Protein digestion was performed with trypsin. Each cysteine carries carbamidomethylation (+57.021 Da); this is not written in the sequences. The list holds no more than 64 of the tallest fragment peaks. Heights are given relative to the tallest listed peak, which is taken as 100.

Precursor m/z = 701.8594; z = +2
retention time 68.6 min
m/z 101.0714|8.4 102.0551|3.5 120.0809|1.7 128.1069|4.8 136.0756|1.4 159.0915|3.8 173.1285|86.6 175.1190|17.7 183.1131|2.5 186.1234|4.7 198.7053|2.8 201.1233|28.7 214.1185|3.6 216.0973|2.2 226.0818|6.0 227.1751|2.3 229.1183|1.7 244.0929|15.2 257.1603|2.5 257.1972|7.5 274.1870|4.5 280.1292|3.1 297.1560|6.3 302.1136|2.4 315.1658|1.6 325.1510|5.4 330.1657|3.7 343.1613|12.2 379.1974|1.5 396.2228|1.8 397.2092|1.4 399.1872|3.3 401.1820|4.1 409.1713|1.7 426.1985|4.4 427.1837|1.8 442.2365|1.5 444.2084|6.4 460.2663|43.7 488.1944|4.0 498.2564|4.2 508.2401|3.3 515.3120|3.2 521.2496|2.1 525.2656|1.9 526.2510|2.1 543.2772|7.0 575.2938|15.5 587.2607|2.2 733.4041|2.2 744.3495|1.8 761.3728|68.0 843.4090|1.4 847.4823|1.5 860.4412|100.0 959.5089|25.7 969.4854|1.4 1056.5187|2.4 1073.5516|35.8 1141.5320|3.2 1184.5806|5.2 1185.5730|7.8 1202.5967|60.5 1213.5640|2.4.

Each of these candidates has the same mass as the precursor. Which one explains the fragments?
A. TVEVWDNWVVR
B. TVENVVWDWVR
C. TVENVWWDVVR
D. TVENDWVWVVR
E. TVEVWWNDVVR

Best fit: B

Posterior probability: 0.99
Identified fragments:
E immonium 102.0551
W immonium 159.0915
a2 173.1285
y1 175.1190
b2-H2O 183.1131
internal NV-CO 186.1234
b2 201.1233
internal NV 214.1185
internal EN-CO 216.0973
internal EN-H2O 226.0818
internal VE 229.1183
internal EN 244.0929
y2-NH3 257.1603
y2 274.1870
internal WD 302.1136
internal VEN-H2O 325.1510
b3 330.1657
internal VEN 343.1613
internal VWD 401.1820
b4-H2O 426.1985
b4-NH3 427.1837
b4 444.2084
y3 460.2663
internal WDW 488.1944
b5-H2O 525.2656
b5-NH3 526.2510
b5 543.2772
y4 575.2938
internal VWDW 587.2607
y5-NH3 744.3495
y5 761.3728
y6-NH3 843.4090
y6 860.4412
y7 959.5089
y8-NH3 1056.5187
y8 1073.5516
y9-H2O 1184.5806
y9-NH3 1185.5730
y9 1202.5967